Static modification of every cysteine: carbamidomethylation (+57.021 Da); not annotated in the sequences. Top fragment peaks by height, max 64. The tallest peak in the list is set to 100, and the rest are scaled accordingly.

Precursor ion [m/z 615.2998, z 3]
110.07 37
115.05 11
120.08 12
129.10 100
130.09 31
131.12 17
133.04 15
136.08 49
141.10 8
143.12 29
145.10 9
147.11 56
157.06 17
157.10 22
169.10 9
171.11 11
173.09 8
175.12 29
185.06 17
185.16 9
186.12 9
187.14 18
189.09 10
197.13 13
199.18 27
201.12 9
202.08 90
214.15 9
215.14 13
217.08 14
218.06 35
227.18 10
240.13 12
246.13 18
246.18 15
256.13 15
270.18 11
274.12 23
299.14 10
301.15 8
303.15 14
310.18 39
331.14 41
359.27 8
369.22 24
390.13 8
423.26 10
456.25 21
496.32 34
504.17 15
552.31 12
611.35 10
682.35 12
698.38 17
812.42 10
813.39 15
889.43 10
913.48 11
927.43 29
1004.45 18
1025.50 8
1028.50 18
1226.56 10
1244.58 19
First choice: GVICGISEDTNSN[+0.9840]HIVK
Certainty: very high, 99%
Other possibilities: nothing close
Modifications: deamidation on N13; Elemental formula: C76H126N22O29S; Monoisotopic mass: 1842.8782 Da; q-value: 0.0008; Residues whose order the peaks leave open: G1-V2, C4-I6, S7-E8
Interpreted peaks: {"Imm-H": 110.07, "a2": 129.10, "y1-NH3": 130.09, "Imm-C(cam)": 133.04, "y1": 147.11, "b2": 157.10, "y2": 246.18, "b3": 270.18, "int. ICG": 331.14, "y3": 359.27, "y4": 496.32, "y5": 611.35, "y6": 698.38, "y7": 812.42, "y8": 913.48, "y9": 1028.50, "y11-H2O": 1226.56, "y11": 1244.58}

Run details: Species in the dataset: Spodoptera frugiperda and Trichoplusia ni. Recorded for this sample: strain: Sf21; material: cells; extract: tryptic peptides, high pH reversed-phase prefractionated; method: MaxQuant Andromeda peak list, HCD FTMS. Digestion enzyme: trypsin. Where isotope peaks gave a fragment's charge, it was converted to its singly charged m/z.